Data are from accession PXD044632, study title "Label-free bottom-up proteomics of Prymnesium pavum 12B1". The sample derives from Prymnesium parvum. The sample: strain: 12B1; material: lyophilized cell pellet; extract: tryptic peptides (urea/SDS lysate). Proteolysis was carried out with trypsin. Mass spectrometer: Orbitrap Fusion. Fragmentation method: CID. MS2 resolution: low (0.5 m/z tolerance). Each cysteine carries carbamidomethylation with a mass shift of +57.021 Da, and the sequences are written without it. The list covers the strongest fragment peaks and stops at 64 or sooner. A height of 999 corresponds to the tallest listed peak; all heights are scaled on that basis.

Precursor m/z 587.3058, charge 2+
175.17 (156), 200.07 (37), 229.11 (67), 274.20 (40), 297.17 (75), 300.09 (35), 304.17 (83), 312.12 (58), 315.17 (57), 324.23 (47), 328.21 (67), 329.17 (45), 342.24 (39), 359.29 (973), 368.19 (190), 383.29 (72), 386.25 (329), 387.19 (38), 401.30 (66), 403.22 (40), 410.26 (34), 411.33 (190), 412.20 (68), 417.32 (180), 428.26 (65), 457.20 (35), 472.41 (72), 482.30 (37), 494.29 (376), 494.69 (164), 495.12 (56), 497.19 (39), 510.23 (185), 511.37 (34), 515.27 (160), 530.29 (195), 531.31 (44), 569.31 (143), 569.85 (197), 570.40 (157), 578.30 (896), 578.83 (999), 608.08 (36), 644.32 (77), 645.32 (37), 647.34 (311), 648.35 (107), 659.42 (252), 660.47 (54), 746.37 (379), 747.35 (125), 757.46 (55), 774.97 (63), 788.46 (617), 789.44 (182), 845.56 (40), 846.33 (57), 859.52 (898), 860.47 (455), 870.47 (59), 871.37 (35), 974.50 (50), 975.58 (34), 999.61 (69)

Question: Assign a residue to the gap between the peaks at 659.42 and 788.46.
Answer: The peaks are 129.04 apart, matching glutamate (E) with residue mass 129.04.

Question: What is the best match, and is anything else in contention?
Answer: GEKAEEILER
P(correct): 99%

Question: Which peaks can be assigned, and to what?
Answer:
mz,ion
175.17,y1
304.17,y2
417.32,y3
530.29,y4
659.42,y5
788.46,y6
859.52,y7
494.29,y8++
315.17,b3
386.25,b4
515.27,b5
644.32,b6
757.46,b7
870.47,b8
999.61,b9
297.17,b3-H2O
368.19,b4-H2O
497.19,b5-H2O
578.30,parent-H2O++
387.19,b4 M+1
531.31,y4 M+1
645.32,b6 M+1
660.47,y5 M+1
789.44,y6 M+1
860.47,y7 M+1
871.37,b8 M+1

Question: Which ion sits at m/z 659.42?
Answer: Ion y5 is the peak at m/z 659.42: the last 5 residues (EILER), charge 1+.

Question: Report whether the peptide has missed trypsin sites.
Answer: Yes: after K3 (1 in all).